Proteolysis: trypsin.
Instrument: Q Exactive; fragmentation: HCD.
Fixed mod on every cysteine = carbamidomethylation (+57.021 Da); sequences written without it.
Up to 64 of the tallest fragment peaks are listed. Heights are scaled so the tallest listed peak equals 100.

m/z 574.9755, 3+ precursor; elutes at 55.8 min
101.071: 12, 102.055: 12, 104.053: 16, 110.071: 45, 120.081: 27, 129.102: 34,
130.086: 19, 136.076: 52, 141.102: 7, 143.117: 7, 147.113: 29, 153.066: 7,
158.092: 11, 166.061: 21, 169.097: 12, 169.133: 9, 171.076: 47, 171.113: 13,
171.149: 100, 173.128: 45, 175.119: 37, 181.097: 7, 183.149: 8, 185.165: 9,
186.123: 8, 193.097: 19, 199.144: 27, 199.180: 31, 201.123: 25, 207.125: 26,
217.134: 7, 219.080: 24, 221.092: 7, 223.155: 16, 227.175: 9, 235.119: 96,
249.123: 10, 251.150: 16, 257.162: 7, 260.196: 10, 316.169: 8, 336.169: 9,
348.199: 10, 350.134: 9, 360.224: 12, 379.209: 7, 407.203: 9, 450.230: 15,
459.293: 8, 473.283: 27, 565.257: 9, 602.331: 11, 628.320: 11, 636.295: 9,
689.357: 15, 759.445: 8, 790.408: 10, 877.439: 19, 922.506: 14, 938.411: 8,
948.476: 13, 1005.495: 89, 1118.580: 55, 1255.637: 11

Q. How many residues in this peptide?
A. 17 residues in total.

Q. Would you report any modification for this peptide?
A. Modifications to report: none.

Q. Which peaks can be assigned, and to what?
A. {"101.07": "imm. Q", "102.06": "imm. E", "110.07": "imm. H", "158.09": "y1-17", "171.15": "a2", "175.12": "y1", "199.14": "b2", "257.16": "y2-17", "336.17": "int TPH", "379.21": "int HLGA", "407.20": "int ATPH", "473.28": "y4", "602.33": "y5", "628.32": "y12^2", "689.36": "y6", "790.41": "y7", "877.44": "y8", "948.48": "y9", "1005.50": "y10", "1118.58": "y11", "1255.64": "y12"}

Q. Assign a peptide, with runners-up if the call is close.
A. VVATPHLGASTSEAQVR (firm, 99%)

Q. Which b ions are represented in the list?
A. b2.

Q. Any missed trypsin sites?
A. None were missed.